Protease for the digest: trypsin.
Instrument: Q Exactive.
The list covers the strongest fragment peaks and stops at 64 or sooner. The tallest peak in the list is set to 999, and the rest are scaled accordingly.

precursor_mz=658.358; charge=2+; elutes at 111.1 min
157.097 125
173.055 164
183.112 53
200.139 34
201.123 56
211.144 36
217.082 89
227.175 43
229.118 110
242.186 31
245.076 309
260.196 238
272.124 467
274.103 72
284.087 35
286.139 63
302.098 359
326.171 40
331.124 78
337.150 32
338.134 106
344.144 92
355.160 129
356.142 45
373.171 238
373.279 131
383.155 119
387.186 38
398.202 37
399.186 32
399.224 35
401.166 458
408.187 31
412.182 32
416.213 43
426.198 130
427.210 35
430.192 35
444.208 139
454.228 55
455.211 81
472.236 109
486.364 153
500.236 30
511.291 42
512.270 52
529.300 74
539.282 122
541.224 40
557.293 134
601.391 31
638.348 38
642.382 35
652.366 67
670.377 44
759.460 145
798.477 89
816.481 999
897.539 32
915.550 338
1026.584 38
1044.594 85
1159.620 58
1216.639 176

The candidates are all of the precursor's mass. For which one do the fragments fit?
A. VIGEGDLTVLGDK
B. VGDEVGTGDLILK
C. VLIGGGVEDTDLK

B. Series b and y, matched ions: 2 for A, 14 for B and 2 for C.

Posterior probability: 0.99
Ions assigned: y2 (260.196), y3 (373.279), y4 (486.364), y5 (601.391), y7 (759.460), y8 (816.481), y9 (915.550), y10 (1044.594), y11 (1159.620), y12 (1216.639), b2 (157.097), b3 (272.124), b4 (401.166), b5 (500.236), y2-H2O (242.186), y8-H2O (798.477), y9-H2O (897.539), y10-H2O (1026.584), b4-H2O (383.155), a4 (373.171), a5 (472.236), int. GD (173.055), int. EV-CO (201.123), int. DE-CO (217.082), int. LI (227.175), int. EV (229.118), int. DE (245.076), int. TGD (274.103), int. GDE-H2O (284.087), int. EVG (286.139), int. GDE (302.098), int. GTGD (331.124), int. DEV (344.144), int. EVGT (387.186), int. GDLI (399.224)